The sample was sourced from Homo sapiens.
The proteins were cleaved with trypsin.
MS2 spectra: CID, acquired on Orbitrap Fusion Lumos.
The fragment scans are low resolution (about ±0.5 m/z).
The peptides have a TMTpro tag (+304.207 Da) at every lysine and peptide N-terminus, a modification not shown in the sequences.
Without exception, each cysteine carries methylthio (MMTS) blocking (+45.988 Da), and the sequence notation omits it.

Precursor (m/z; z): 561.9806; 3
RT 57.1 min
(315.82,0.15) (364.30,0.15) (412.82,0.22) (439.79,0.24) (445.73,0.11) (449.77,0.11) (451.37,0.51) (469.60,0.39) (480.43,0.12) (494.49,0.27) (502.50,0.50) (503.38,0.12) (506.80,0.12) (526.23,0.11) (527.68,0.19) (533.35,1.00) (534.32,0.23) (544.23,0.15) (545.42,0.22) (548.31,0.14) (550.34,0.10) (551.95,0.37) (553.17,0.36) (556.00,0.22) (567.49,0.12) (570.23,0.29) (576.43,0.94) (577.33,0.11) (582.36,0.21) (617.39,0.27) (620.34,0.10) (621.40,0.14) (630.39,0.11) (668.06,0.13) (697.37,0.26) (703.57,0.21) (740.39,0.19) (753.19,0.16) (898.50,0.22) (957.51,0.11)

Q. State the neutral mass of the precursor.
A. The calculation (m/z − 1.00728) × 3 returns 1682.920 Da.

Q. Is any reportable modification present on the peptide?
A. The answer is no.

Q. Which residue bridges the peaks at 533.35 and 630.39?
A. The gap is 97.04, which matches proline (P), residue mass 97.05.

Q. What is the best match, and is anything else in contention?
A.
1) EVPPPYDMK [very strong, 99%]

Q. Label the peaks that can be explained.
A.
533.35: b2
576.43: y7++
451.37: y1
551.95: b7++
494.49: b6++
697.37: y3
534.32: b2 isotope
412.82: b5++
556.00: precursor-H2O+++
582.36: y2
527.68: y6++
364.30: b4++
630.39: b3
957.51: y5

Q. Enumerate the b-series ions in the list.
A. b2, b3, b4, b5, b6 and b7.

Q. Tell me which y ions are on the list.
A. y1, y2, y3, y5, y6 and y7.

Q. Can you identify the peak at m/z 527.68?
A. Peak at m/z 527.68, assigned y6++: the last 6 residues (PPYDMK), charge 2+.